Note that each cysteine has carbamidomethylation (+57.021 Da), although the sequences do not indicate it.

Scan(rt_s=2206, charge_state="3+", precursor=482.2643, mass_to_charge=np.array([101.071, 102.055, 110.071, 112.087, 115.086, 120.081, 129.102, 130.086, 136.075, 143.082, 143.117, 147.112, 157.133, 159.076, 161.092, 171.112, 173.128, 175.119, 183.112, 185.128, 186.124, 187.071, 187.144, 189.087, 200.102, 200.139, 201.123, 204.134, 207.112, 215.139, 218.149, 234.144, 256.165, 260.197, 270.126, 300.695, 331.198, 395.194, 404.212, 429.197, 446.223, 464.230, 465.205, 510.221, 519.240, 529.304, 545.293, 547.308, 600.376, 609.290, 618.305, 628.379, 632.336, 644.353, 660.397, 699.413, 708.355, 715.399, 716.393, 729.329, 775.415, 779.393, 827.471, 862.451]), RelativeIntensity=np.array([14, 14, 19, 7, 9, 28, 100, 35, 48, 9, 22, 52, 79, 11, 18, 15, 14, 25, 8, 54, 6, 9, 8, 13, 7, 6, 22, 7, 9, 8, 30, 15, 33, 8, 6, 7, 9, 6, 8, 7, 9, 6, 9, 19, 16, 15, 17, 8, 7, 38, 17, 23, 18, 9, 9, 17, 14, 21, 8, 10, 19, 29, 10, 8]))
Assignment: TVRATVAQVDADAK
Match confidence: 99%
Mods: none
Matched intensity: 34%
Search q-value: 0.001
Measured neutral mass: 1443.771 Da
Residues whose order the peaks leave open: T1-V2, R3-T5, A11-D12
Annotation:
y1-H2O: 129.102
y1: 147.112
y1-NH3: 130.086
y2: 218.149
b6: 628.379
b2: 201.123
y6: 618.305
b7: 699.413
y5: 519.240
b5: 529.304
immonium Q: 101.071
a2: 173.128
b8: 827.471
y4: 404.212
b2-H2O: 183.112
immonium R-NH3: 112.087
y2-H2O: 200.139

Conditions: Proteins were digested with trypsin. Recorded with HCD fragmentation (instrument: Q Exactive Plus).